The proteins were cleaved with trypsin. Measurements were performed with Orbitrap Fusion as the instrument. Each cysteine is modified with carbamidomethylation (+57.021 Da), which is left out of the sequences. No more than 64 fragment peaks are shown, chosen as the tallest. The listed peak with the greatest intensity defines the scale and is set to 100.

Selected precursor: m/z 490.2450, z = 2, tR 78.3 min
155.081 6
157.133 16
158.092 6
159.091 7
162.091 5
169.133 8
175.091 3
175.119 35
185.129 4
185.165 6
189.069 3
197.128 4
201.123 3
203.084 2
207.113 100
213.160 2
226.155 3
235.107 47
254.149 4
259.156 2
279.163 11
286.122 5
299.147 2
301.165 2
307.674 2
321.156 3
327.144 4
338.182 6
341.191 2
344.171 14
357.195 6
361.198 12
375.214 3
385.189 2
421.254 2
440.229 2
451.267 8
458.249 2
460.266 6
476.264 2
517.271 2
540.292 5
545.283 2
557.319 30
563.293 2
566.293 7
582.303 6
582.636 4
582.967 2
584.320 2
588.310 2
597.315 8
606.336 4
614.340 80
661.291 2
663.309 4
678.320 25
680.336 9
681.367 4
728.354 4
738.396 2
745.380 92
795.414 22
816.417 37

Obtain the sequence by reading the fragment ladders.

The neutral mass of the precursor (m/z 490.2450, 2+) is 978.475 Da.

y ladder, read from the C-terminal end, beginning with water plus a proton (19.018):
y1 175.119: +156.101 = R
y2 361.198: +186.079 = W
y3 460.266: +99.068 = V
y4 557.319: +97.053 = P
y5 614.340: +57.021 = G
y6 745.380: +131.040 = M
y7 816.417: +71.037 = A
From the last y ion to the whole peptide (MH+): 163.07 = Y

Peptide match YAMGPVWR; calc. mass 978.475 Da.

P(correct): 99%
What each peak is: int. GP = 155.081, y1-NH3+ = 158.092, Imm-W = 159.091, int. PV-CO = 169.133, int. AM-CO = 175.091, y1+ = 175.119, int. MG = 189.069, int. PV = 197.128, int. AM = 203.084, a2+ = 207.113, b2+ = 235.107, int. GPV = 254.149, y4++ = 279.163, int. MGP = 286.122, y5++ = 307.674, y2-NH3+ = 344.171, y2+ = 361.198, int. MGPV = 385.189, int. GPVW = 440.229, y3+ = 460.266, y4-NH3+ = 540.292, y4+ = 557.319, y5-NH3+ = 597.315, y5+ = 614.340, y6-NH3+ = 728.354, y6+ = 745.380, y7+ = 816.417